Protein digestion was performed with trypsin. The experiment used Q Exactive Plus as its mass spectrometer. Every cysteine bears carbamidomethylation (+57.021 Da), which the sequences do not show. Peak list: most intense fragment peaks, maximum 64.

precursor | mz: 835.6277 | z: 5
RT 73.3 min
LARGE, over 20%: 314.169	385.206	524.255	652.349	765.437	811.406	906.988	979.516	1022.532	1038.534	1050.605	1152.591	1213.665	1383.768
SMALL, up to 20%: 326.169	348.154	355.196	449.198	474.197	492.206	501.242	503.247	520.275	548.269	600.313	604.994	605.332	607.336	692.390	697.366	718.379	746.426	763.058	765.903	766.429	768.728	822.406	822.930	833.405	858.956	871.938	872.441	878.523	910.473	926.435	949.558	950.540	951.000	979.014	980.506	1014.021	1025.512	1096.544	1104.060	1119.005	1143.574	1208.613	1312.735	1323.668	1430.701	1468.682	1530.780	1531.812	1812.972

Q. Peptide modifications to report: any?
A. No modification to report.

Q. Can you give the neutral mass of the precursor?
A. That works out to 4173.102 Da: (m/z − 1.00728) × 5.

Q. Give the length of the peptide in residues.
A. Number of residues: 38.

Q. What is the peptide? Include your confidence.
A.
* ALEAYGLDPEKWGVNVQPYSGSPANFAVYTALLKPHDR (prob. 0.99)

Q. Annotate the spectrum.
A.
mz,ion
314.169,b3
326.169,internal-LDP
348.154,internal-PYS
355.196,internal-PEK
385.206,b4
492.206,internal-PYSGS
501.242,internal-EKWG
520.275,a5
524.255,y4
548.269,b5
600.313,internal-PANFAV
604.994,y16³⁺
605.332,y16³⁺ M+1
607.336,y10²⁺
652.349,y5
692.390,y12²⁺
697.366,internal-PEKWGV
718.379,b7
765.437,y6
768.728,y21³⁺
811.406,y22³⁺
822.406,b15²⁺
833.405,b8
871.938,b16²⁺
872.441,b16²⁺ M+1
878.523,y7
906.988,y16²⁺
949.558,y8
979.014,y18²⁺
979.516,y18²⁺ M+1
1014.021,y19-NH3²⁺
1022.532,y19²⁺
1050.605,y9
1104.060,y20²⁺
1143.574,y21-H2O²⁺
1152.591,y21²⁺
1213.665,y10
1312.735,y11
1383.768,y12
1430.701,b13
1812.972,y16